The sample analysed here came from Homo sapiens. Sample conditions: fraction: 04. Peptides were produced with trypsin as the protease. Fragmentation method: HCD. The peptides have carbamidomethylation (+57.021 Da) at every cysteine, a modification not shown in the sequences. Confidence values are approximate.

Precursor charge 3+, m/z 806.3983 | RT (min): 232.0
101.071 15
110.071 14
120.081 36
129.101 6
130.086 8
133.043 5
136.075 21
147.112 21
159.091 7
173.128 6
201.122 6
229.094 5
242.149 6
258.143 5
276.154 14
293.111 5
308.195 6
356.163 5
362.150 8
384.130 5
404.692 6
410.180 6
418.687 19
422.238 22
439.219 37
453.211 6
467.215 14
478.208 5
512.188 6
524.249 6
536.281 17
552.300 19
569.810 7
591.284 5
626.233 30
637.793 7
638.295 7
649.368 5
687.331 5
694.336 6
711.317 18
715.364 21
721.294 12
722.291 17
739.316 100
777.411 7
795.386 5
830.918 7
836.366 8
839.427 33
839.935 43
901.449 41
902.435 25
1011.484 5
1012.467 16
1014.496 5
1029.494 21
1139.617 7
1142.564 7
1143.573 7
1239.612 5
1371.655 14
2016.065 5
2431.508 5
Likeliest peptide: MDHQNIPPLNNLQWYIYEK as its M+1 isotope, highly likely, 90%
Share of listed intensity explained: 77%
Backbone bonds with an ion: 14 of 18
Protein: Gastrokine-2 (GKN2, Q86XP6)
Protein's organism: Homo sapiens
Neutral mass: 2416.173 Da (M+1 peak)
Ion assignments:
101.07  Q immonium
110.07  H immonium
129.10  y1-18
130.09  y1-17
136.08  Y immonium
147.11  y1
159.09  W immonium
229.09  internal NN
242.15  internal LQ
258.14  y2-18
276.15  y2
293.11  internal YE
308.20  internal IPP
384.13  b3
410.18  b7-17(2+)
418.69  b7(2+)
422.24  internal NIPP
439.22  y3
467.22  b8(2+)
478.21  internal QWY
512.19  b4
536.28  internal PPLNN
552.30  y4
626.23  b5
637.79  b11(2+)
638.30  b11(2+) isotope
649.37  internal PPLNNL
694.34  b12(2+)
711.32  a6
715.36  y5
722.29  b6-17
739.32  b6
830.92  y13-17(2+)
836.37  b7
839.43  y13(2+)
839.94  y13(2+) isotope
901.45  y6
1011.48  y7-18
1012.47  y7-17
1029.49  y7
1239.61  y9-17